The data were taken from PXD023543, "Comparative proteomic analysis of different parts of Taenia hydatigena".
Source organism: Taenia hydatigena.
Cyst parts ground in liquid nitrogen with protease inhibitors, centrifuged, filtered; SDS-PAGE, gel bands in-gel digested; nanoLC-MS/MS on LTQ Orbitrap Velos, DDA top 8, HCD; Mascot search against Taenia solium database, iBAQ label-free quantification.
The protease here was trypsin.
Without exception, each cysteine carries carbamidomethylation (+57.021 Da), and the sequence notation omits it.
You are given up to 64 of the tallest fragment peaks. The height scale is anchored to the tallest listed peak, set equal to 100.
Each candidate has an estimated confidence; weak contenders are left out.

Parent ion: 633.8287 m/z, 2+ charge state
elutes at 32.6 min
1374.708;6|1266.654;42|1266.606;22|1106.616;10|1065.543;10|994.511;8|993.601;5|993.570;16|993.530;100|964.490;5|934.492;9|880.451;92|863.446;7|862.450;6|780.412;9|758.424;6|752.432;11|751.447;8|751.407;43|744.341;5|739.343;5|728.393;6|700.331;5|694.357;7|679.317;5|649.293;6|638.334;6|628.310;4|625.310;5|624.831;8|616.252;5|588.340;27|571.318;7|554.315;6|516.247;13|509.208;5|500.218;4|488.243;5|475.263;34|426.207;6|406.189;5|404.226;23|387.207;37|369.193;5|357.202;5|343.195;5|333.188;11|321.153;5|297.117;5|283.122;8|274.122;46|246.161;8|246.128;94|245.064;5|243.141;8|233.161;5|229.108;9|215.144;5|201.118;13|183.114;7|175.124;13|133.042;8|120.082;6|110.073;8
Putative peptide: CLLEYLAASAR, probability 0.99
Modified residues: only the fixed ones
Molecular formula: C55H91N15O17S
Calculated mass: 1265.6438 Da
Error: -0.8 ppm
Explained intensity: 67%
Bonds covered: 8 of 10
Residues the ladder does not order: S9-R11
Peak labels:
ion	m/z
y3	333.188
y4	404.226
y5	475.263
y6	588.340
y7	751.407
y8	880.451
y9	993.530
y10	1106.616
b2	274.122
b3	387.207
b4	516.247
b5	679.317
b7	863.446
y6-17	571.318
y8-18	862.450
b3-18	369.193
a1	133.042
a2	246.128
precursor-18^2+	624.831
precursor-17^2+	625.310
precursor	1266.654
internal LAAS	343.195